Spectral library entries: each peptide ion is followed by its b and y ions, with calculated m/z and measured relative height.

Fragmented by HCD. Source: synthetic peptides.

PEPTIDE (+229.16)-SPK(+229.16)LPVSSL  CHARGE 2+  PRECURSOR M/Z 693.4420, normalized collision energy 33
132.10	1	y1
219.13	4	y2
306.17	3	y3
317.20	47	b1
442.80	58	b4++
491.33	8	b5++
502.29	15	y5
535.34	6	y8++
540.86	100	b6++
584.38	56	b7++
615.37	4	y6
627.89	41	b8++
771.51	5	b3
884.60	10	b4
1069.68	19	y8

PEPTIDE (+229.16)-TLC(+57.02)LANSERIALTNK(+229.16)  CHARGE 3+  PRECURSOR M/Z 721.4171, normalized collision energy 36
331.22	70	b1
376.28	100	y1
444.30	53	b2
490.32	53	y2
522.84	63	y7++
587.36	12	y8++
591.37	88	y3
604.33	63	b3
630.88	16	y9++
637.84	65	b9++
687.90	16	y10++
694.38	12	b10++
704.45	58	y4
717.42	56	b4
723.42	35	y11++
729.90	19	b11++
775.49	86	y5
779.96	30	y12++
786.44	14	b12++
788.45	65	b5
859.97	79	y13++
888.57	58	y6
893.99	26	b14++
902.50	53	b6
916.52	74	y14++
989.53	23	b7
1118.57	26	b8
1374.79	7	y10

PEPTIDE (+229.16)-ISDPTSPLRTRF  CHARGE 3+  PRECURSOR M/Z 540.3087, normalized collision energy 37
166.09	1	y1
343.25	4	b1
395.24	2	y6++
423.24	1	y3
430.29	4	b2
438.76	2	y7++
537.81	98	y9++
545.31	100	b3
638.84	2	y11++
642.37	2	b4
743.41	2	b5
789.47	1	y6
830.45	2	b6

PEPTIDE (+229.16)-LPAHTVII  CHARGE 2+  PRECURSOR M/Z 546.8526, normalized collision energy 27
245.19	7	y2
324.71	15	b4++
343.25	3	b1
344.25	1	y3
375.23	70	b5++
375.73	18	y7++
424.76	100	b6++
481.31	76	b7++
511.34	4	b3
648.40	7	b4
749.45	4	b5
750.45	2	y7
848.52	4	b6

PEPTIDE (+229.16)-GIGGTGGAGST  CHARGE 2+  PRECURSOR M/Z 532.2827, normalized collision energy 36
120.07	21	y1
207.10	13	y2
287.19	4	b1
400.28	14	b2
457.30	8	b3
615.37	18	b5
672.39	19	b6
729.41	100	b7
800.45	44	b8
857.47	55	b9
944.50	4	b10